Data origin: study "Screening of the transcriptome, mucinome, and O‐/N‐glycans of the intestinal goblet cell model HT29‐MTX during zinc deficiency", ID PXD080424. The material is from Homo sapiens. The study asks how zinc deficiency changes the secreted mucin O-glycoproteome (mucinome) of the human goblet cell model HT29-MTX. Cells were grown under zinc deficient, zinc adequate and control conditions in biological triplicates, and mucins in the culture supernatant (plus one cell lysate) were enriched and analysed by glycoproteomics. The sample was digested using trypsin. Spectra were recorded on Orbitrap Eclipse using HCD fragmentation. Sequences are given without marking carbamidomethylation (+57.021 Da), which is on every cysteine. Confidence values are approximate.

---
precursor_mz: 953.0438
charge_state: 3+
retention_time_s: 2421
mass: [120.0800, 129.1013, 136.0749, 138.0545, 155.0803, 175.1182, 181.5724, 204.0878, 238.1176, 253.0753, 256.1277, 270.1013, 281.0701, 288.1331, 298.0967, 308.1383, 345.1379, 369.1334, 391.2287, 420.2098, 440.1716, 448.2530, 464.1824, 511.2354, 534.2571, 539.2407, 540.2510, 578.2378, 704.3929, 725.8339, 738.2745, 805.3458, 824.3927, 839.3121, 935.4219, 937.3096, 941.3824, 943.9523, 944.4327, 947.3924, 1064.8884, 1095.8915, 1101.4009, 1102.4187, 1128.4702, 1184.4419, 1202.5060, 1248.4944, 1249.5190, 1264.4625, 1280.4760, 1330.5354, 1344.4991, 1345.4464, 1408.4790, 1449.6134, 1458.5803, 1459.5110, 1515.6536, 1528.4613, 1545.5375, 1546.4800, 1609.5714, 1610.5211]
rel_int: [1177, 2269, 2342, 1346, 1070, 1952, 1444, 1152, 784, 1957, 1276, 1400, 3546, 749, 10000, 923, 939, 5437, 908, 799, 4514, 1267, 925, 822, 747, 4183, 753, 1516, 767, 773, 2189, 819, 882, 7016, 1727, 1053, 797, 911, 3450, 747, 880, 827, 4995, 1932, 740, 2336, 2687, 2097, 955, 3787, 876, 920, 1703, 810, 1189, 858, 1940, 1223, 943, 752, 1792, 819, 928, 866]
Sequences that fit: {"CHAAVKPGTYYSNCM[Oxidation]FDTCNCER": "almost certain, 99%"}
Modifications: oxidation on M15
Elemental formula: C116H173N35O40S5
Error: -3.0 ppm
Explained intensity: 51%
Backbone bonds with an ion: 13 of 22
Source protein: Mucin-5AC (MUC5AC, P98088)
Organism: Homo sapiens
Residues the ladder does not order: C1-H2, P7-Y11, S12-N13, F16-D17, N20-E22
Fragment matches: 120.0800 is imm. F; 136.0749 is imm. Y; 155.0803 is internal-PG; 175.1182 is y1; 238.1176 is internal-PGT-H2O; 256.1277 is internal-PGT; 270.1013 is a2; 298.0967 is b2; 369.1334 is b3; 440.1716 is b4; 534.2571 is b10-H2O++; 539.2407 is b5; 578.2378 is y4; 738.2745 is y5; 805.3458 is b14++; 839.3121 is y6; 937.3096 is y7-NH3; 1095.8915 is y17++; 1101.4009 is y8; 1184.4419 is y9-CH4SO; 1408.4790 is y10; 1609.5714 is y12